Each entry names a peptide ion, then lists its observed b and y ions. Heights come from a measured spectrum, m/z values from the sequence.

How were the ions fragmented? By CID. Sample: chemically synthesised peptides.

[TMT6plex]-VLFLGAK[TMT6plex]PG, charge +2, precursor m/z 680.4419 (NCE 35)
[301.197] 0.05 = y4^2
[329.239] 0.11 = b1
[442.323] 0.11 = b2
[530.350] 0.03 = y3
[589.391] 0.15 = b3
[594.399] 1.00 = b7^2
[601.387] 0.03 = y4
[658.409] 0.15 = y5
[702.475] 0.10 = b4
[759.497] 0.04 = b5
[771.493] 0.09 = y6
[830.534] 0.05 = b6
[918.561] 0.10 = y7
[1031.645] 0.13 = y8

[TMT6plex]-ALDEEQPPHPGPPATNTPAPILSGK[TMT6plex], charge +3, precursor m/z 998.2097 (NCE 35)
[301.207] 0.02 = b1
[376.276] 0.02 = y1
[414.291] 0.04 = b2
[433.297] 0.05 = y2
[520.329] 0.11 = y3
[529.318] 0.26 = b3
[623.817] 0.08 = b9^2
[633.413] 0.10 = y4
[658.361] 0.09 = b4
[672.343] 0.02 = b10^2
[700.854] 0.08 = b11^2
[746.497] 0.01 = y5
[749.380] 0.02 = b12^2
[787.404] 0.23 = b5
[796.964] 0.56 = y14^2
[797.907] 0.07 = b13^2
[825.475] 0.05 = y15^2
[833.425] 0.06 = b14^2
[843.550] 0.28 = y6
[874.001] 1.00 = y16^2
[883.949] 0.01 = b15^2
[914.587] 0.08 = y7
[915.462] 0.64 = b6
[940.971] 0.10 = b16^2
[942.531] 0.05 = y17^2
[1011.640] 0.40 = y8
[1012.515] 0.20 = b7
[1039.583] 0.34 = y19^2
[1075.539] 0.14 = b19^2
[1103.613] 0.02 = y20^2
[1109.568] 0.01 = b8
[1112.688] 0.10 = y9
[1168.134] 0.06 = y21^2
[1180.608] 0.05 = b21^2
[1226.731] 0.07 = y10
[1232.655] 0.24 = y22^2
[1237.150] 0.03 = b22^2
[1246.627] 0.62 = b9
[1280.666] 0.02 = b23^2
[1290.169] 0.05 = y23^2
[1327.778] 0.07 = y11
[1346.711] 0.06 = y24^2
[1398.815] 0.02 = y12
[1400.701] 0.05 = b11
[1495.868] 0.05 = y13
[1592.921] 0.07 = y14
[1594.806] 0.02 = b13
[1649.942] 0.02 = y15
[1746.995] 0.08 = y16

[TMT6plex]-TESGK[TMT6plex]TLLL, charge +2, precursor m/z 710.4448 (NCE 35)
[331.218] 0.03 = b1
[460.260] 0.10 = b2
[481.290] 0.08 = b5^2
[531.813] 0.23 = b6^2
[547.292] 0.03 = b3
[588.355] 0.81 = b7^2
[604.314] 0.01 = b4
[644.897] 1.00 = b8^2
[816.576] 0.01 = y5
[873.597] 0.04 = y6
[960.629] 0.13 = y7
[961.572] 0.05 = b5
[1089.672] 0.06 = y8

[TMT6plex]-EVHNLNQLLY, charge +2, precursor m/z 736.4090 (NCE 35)
[359.213] 0.01 = b1
[411.737] 0.02 = b5^2
[458.281] 0.02 = b2
[468.759] 0.08 = b6^2
[532.788] 0.68 = b7^2
[536.308] 0.01 = y4
[589.330] 0.70 = b8^2
[595.340] 0.05 = b3
[645.872] 1.00 = b9^2
[650.351] 0.01 = y5
[709.383] 0.05 = b4
[822.467] 0.07 = b5
[877.478] 0.01 = y7
[936.510] 0.04 = b6
[1064.569] 0.03 = b7

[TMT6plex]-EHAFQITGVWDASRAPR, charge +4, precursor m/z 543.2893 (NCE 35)
[175.119] 0.01 = y1
[248.639] 0.09 = b2^2
[284.158] 0.13 = b3^2
[329.193] 0.15 = y6^2
[357.692] 0.15 = b4^2
[359.213] 0.03 = b1
[386.707] 0.02 = y7^2
[405.879] 0.02 = y11^3
[421.722] 0.56 = b5^2
[443.574] 0.01 = y12^3
[478.264] 0.26 = b6^2
[479.746] 0.09 = y8^2
[486.260] 0.03 = y13^3
[496.272] 0.20 = b2
[499.310] 0.03 = y4
[528.787] 0.14 = b7^2
[529.281] 0.13 = y9^2
[535.283] 0.11 = y14^3
[557.298] 0.04 = b8^2
[557.791] 0.27 = y10^2
[558.962] 0.22 = y15^3
[567.309] 0.21 = b3
[586.342] 0.04 = y5
[604.648] 0.02 = y16^3
[606.832] 0.04 = b9^2
[608.315] 1.00 = y11^2
[609.983] 0.16 = b14^3
[657.379] 0.05 = y6
[664.857] 0.71 = y12^2
[666.013] 0.18 = b16^3
[699.872] 0.03 = b10^2
[714.377] 0.12 = b4
[728.886] 0.52 = y13^2
[757.385] 0.05 = b11^2
[802.421] 0.09 = y14^2
[836.420] 0.02 = b13^2
[842.436] 0.03 = b5

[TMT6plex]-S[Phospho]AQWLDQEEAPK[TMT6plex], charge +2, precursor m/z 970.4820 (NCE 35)
[376.276] 0.10 = y1
[397.169] 0.04 = b1
[473.328] 0.48 = y2
[544.366] 0.20 = y3
[596.264] 0.08 = b3
[672.854] 0.01 = y9^2
[673.408] 0.12 = y4
[782.344] 0.10 = b4
[802.451] 0.08 = y5
[895.428] 0.14 = b5
[930.509] 1.00 = y6
[1010.455] 0.37 = b6
[1045.536] 0.18 = y7
[1138.513] 0.05 = b7
[1158.620] 0.14 = y8
[1267.556] 0.06 = b8
[1344.700] 0.14 = y9
[1396.598] 0.12 = b9
[1467.635] 0.22 = b10
[1472.758] 0.03 = y10
[1543.795] 0.08 = y11

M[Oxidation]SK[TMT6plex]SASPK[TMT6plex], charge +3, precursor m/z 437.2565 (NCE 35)
[235.075] 0.05 = b2
[237.168] 0.22 = y2^2
[280.684] 0.11 = y3^2
[296.670] 0.14 = b3^2
[340.186] 0.10 = b4^2
[359.718] 0.03 = y5^2
[376.276] 0.54 = y1
[419.221] 0.67 = b6^2
[467.747] 0.02 = b7^2
[473.328] 1.00 = y2
[538.347] 0.07 = y6^2
[560.361] 0.68 = y3
[581.863] 0.01 = y7^2
[592.333] 0.02 = b3
[631.398] 0.07 = y4
[718.430] 0.07 = y5
[750.402] 0.04 = b5
[837.434] 0.05 = b6